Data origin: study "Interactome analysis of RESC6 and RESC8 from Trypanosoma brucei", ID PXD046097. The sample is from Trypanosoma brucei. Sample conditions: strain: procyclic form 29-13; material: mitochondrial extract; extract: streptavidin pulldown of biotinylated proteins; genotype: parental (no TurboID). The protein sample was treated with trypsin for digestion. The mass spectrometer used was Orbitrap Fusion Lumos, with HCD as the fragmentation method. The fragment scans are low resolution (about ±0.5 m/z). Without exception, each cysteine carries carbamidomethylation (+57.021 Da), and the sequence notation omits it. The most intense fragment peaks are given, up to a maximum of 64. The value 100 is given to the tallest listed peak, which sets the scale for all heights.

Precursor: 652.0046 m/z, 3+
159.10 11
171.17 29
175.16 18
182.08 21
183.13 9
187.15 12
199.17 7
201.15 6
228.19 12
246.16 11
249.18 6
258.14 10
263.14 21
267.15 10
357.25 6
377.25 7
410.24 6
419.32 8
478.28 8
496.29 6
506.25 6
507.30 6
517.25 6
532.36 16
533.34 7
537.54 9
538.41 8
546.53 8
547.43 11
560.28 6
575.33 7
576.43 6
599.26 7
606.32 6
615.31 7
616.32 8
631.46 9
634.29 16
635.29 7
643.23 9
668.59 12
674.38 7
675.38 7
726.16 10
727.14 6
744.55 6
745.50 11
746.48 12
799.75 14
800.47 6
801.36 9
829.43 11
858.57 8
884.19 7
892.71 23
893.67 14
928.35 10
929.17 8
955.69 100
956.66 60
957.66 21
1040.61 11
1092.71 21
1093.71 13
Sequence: VAGEFDNEHPNLVLMIR
How sure: 99%
Other possibilities: none found
PTMs: none | Elemental formula: C86H136N24O26S | Error: +7.2 ppm | Cleavages seen: 14 of 16 | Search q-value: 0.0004 | Protein match: Cytoskeleton-associated protein CAP5.5, putative (Tb04.1D20.740, Q57XZ9) | Location: 528-544 | Measured neutral mass: 1952.992 Da | Order taken from the database: N7-E8, M15-I16
Marked peaks:
159.10 11 ?
171.17 29 b(2)
175.16 18 y(1)
182.08 21 ?
183.13 9 ?
187.15 12 ?
199.17 7 ?
201.15 6 ?
228.19 12 b(3)
246.16 11 ?
249.18 6 ?
258.14 10 ?
263.14 21 ?
267.15 10 ?
357.25 6 b(4)
377.25 7 ?
410.24 6 ?
419.32 8 y(3)
478.28 8 ?
496.29 6 ?
506.25 6 ?
507.30 6 ?
517.25 6 ?
532.36 16 y(4)
533.34 7 y(4) isotope
537.54 9 ?
538.41 8 ?
546.53 8 ?
547.43 11 ?
560.28 6 ?
575.33 7 ?
576.43 6 ?
599.26 7 ?
606.32 6 ?
615.31 7 ?
616.32 8 ?
631.46 9 y(5)
634.29 16 ?
635.29 7 ?
643.23 9 ?
668.59 12 y(11)++
674.38 7 ?
675.38 7 ?
726.16 10 y(12)++
727.14 6 ?
744.55 6 y(6)
745.50 11 ?
746.48 12 ?
799.75 14 y(13)++
800.47 6 ?
801.36 9 ?
829.43 11 ?
858.57 8 y(7)
884.19 7 ?
892.71 23 y(15)++
893.67 14 ?
928.35 10 y(16)++
929.17 8 ?
955.69 100 y(8)
956.66 60 y(8) isotope
957.66 21 ?
1040.61 11 ?
1092.71 21 y(9)
1093.71 13 y(9) isotope